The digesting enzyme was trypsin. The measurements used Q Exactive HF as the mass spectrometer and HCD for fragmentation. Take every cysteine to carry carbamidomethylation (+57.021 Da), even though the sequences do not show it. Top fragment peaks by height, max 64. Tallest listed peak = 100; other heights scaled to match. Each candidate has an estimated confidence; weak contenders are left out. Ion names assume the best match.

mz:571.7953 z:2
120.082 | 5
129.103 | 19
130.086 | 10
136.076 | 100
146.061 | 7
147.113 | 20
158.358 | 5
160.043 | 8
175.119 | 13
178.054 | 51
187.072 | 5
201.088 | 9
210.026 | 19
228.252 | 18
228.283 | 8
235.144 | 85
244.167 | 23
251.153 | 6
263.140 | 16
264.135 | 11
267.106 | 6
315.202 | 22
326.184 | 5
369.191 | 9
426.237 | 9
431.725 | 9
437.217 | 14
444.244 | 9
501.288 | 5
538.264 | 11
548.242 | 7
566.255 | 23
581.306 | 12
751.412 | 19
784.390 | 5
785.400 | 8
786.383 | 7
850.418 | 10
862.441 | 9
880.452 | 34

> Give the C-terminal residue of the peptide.
Lysine (K)

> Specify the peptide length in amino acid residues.
Residue count: 10.

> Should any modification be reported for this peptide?
No modifications to list.

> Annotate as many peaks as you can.
y1 +K	147.113
y3 +PA	315.202
y4 +E	444.244
y5 +H	581.306
y7 +GI	751.412
y8 +E	880.452
b2 +YV	263.140
y1-H2O	129.103
y1-NH3	130.086
y4-H2O	426.237
y8-H2O	862.441
y8-H2O^2+	431.725
a2	235.144
int EG	187.072
int IH	251.153
int EGIH	437.217
imm Y	136.076

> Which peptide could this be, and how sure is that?
YVEGIHEPAK [99%]

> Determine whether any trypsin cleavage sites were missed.
Missed sites: 0.

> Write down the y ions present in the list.
y1, y3, y4, y5, y7 and y8.

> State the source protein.
Protein disulfide-isomerase (LOC112462608, A0A6J1QP78, Temnothorax curvispinosus), residues 270 to 279; it is shared, with other genes numbering 1.

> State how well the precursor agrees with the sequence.
The computed m/z is 571.7957; the error is therefore -0.6 ppm.